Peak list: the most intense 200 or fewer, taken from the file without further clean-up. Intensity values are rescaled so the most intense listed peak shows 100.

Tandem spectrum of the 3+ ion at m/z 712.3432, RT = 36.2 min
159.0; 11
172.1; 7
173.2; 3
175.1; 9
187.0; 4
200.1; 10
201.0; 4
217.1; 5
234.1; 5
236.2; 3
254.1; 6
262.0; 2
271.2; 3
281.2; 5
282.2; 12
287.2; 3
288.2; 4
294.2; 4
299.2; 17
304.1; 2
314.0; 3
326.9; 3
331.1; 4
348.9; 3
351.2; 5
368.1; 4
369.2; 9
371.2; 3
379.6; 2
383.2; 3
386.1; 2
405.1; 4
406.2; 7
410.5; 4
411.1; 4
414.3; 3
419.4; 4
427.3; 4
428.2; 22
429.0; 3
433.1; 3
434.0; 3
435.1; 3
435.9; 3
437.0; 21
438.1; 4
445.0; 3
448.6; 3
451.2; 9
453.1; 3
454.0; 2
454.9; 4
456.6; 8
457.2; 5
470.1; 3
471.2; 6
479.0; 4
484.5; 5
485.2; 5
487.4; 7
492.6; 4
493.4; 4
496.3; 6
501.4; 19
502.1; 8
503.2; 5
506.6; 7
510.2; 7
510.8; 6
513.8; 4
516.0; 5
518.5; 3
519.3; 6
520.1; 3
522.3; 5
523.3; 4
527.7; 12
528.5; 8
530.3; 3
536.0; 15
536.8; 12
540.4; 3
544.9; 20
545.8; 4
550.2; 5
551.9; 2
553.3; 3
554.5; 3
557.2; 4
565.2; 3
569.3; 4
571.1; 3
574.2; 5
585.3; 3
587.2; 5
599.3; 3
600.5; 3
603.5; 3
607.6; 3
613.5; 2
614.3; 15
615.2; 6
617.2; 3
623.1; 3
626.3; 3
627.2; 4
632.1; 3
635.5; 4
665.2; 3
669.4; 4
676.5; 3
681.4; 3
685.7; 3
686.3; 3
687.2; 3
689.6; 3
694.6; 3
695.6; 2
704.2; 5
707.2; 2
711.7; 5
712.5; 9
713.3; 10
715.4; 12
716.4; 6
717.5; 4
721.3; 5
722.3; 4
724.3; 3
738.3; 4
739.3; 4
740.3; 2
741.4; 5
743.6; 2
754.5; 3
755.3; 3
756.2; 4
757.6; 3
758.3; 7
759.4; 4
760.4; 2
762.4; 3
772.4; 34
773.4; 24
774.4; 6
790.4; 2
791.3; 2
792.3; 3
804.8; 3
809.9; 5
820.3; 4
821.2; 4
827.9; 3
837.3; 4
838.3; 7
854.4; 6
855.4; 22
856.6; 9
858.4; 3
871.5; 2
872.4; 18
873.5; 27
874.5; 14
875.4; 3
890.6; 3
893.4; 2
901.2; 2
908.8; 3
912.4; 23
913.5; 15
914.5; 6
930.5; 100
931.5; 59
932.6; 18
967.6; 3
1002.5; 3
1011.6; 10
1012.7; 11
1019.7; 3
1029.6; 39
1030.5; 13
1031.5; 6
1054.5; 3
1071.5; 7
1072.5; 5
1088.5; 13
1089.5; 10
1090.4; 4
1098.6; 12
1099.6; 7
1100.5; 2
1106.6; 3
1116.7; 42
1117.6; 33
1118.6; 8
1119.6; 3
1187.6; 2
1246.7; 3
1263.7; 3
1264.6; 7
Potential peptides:
- QAVSSNGNNFSVGTGTYYIR (confident)
Bond coverage: 13 of 19 | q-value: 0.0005 | Protein: Peptidase domain protein (Ccel_2583, B8I6R9) | Position in protein: 297-316 | Specificity: one end was not made by the enzyme | Order not shown by the fragments: Q1-A2, S4-N8, Y18-I19
Peak identities: y1+ 175.1; y3+ 451.2; y4+ 614.3; y5+ 715.4; y6+ 772.4; y7+ 873.5; y8+ 930.5; y9+ 1029.6; y10+ 1116.7; y11+ 1263.7; b2+ 200.1; b3+ 299.2; b8+ 758.3; b9+ 872.4; b11+ 1106.6; y8-H2O+ 912.4; y9-H2O+ 1011.6; y10-H2O+ 1098.6; b3-NH3+ 282.2; b4-NH3+ 369.2; b10-H2O++ 501.4; b11-H2O+ 1088.5; b11-H2O++ 544.9; b9-NH3+ or y7-H2O+ 855.4; y4+ 13C 615.2; y5+ 13C 716.4; y7+ 13C 874.5; y8+ 13C 931.5; y9+ 13C 1030.5; b11-H2O+ 13C 1089.5; y10+ 13C 1117.6

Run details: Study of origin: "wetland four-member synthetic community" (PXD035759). Sample details: organism: Ruminiclostridium cellulolyticum + Desulfovibrio vulgaris + Methanospirillum hungatei + Methanosaeta concilii; strain: H10 + Hildenborough + JF-1 + GP6; material: cells (quad-culture cell pellet); medium: modified VM medium with 10 g/L cellulose. The protease here was trypsin. Precursors were fragmented using HCD; instrument: LTQ Orbitrap Elite. Fragment m/z values are accurate only to about 0.5.